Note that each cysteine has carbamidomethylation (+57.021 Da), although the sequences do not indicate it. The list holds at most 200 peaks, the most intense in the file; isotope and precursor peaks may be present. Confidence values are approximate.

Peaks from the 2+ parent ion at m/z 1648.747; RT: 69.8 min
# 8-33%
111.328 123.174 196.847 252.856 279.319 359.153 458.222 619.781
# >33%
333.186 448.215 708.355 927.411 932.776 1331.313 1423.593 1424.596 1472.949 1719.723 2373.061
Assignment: FTEQVEAAVEALSSDPAQPMDENEFIDASR (prob. 60%); anything else (prob. 40%)
Marked peaks: y3 333.186, y4 448.215, internal TEQV 458.222, y6 708.355, y12 1423.593, y12 iso1 1424.596

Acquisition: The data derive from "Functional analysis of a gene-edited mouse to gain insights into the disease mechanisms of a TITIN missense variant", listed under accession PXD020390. Sample species: Mus musculus. Conditions of this sample: material: heart. Digestion enzyme: trypsin. The instrument in this experiment was Q Exactive.